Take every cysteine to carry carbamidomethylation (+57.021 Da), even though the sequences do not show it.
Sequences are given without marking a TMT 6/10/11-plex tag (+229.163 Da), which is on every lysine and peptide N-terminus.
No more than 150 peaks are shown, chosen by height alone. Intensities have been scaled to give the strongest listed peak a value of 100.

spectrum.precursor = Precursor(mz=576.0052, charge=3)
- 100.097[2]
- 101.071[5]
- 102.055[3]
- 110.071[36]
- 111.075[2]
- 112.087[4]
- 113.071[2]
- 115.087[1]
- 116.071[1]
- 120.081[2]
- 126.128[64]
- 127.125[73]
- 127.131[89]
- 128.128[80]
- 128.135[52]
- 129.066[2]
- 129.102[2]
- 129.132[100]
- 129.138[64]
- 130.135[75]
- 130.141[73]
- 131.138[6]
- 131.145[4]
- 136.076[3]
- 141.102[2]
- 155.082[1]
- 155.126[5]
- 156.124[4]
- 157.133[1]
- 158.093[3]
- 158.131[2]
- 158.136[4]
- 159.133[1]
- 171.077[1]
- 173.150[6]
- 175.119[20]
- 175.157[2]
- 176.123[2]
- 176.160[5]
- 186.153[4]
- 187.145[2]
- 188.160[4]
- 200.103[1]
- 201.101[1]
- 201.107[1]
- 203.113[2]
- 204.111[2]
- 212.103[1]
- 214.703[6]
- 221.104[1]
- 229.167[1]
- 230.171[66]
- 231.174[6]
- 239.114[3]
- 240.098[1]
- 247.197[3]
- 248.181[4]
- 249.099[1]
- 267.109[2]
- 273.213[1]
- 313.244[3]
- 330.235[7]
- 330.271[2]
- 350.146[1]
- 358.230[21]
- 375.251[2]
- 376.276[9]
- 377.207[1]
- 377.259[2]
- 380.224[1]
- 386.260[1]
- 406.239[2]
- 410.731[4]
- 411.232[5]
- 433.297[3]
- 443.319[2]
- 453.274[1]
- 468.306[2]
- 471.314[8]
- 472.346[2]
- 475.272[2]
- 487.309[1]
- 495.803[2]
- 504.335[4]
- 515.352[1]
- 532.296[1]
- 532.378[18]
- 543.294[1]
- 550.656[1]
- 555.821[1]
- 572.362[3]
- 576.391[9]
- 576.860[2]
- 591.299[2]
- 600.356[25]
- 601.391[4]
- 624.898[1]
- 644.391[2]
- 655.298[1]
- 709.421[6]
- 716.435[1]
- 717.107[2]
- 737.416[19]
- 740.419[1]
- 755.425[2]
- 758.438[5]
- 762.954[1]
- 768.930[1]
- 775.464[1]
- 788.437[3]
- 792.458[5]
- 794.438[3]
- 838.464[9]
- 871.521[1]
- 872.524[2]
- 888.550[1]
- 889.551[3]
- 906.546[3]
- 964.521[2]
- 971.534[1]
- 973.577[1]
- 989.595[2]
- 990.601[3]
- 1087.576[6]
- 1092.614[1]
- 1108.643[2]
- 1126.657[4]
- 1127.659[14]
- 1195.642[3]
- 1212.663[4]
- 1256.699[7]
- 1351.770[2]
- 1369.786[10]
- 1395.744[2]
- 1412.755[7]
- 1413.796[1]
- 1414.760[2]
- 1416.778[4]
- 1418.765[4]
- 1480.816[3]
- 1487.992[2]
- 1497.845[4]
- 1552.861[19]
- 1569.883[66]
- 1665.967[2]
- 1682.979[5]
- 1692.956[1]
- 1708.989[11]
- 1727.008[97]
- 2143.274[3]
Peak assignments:
101.071,imm. Q
102.055,imm. E
110.071,imm. H
111.075,imm. H isotope
112.087,imm. R-NH3
126.128,reporter
127.125,reporter
127.131,reporter
128.128,reporter
128.135,reporter
129.132,reporter
129.138,reporter
130.135,reporter
130.141,reporter
131.138,reporter
131.145,reporter
158.093,y(1)-NH3
175.119,y(1)
176.123,y(1) isotope
230.171,tag ion
231.174,tag ion isotope
330.235,a(1)
358.230,b(1)
410.731,b(5)-H2O++
443.319,a(2)
471.314,b(2)
515.352,y(2)-NH3
532.378,y(2)
572.362,a(3)
600.356,b(3)
644.391,y(3)-NH3
709.421,a(4)
737.416,b(4)
758.438,y(4)-NH3
775.464,y(4)
838.464,b(5)
871.521,y(5)-NH3
888.550,y(5)
989.595,y(6)
1108.643,y(7)-H2O
1126.657,y(7)
Top candidate: QIEHTLNEKR
Confidence: 0.99
PTMs: only the fixed ones | Matched intensity: 67% | Backbone bonds with an ion: 8 of 9 | Residues whose order the peaks leave open: N7-E8

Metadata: This sample is of Homo sapiens origin. Sample details: strain: iPSC line with NKX2-1 GFP and SFTPC tdTomato reporters; material: iPSC-derived alveolar epithelial type 2 cells; genotype: doxycycline-inducible KRAS G12D in AAVS1; extract: whole proteome; tmt mix: doxycycline vs vehicle. Cleavage enzyme: trypsin. Recorded on Q Exactive HF-X. Processing: isotope clusters collapsed and converted to charge 1; other peaks left as measured.